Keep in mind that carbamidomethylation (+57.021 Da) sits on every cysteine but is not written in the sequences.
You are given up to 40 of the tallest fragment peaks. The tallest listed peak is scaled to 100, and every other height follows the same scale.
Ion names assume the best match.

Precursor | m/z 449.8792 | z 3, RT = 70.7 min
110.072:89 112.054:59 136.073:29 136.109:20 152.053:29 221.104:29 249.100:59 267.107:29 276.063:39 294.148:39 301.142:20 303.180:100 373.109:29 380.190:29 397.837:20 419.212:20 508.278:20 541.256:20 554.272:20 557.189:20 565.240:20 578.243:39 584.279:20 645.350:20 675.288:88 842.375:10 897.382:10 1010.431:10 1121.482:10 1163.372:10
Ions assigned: 303.180 y_2; 578.243 y_4; 675.288 y_5; 541.256 y_9^2; 267.107 b_2; 380.190 b_3; 249.100 b_2-H2O; 276.063 int(CD); 110.072 imm H
Putative peptide: EHLGVHPCDQR (prob. 99%)
Mods: only the fixed ones
Calculated mass: 1346.6150 Da
Share of listed intensity explained: 52%
Bonds covered: 5 of 10
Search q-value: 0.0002
Taxon: Arabidopsis thaliana
Observed mass: 1346.616 Da
Stretches of unproven order: E1-H2, G4-H6, C8-D9, Q10-R11

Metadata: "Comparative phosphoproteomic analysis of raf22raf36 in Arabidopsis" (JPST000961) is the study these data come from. Origin (species): Arabidopsis thaliana. Proteolysis: trypsin. Spectra were acquired on TripleTOF 5600.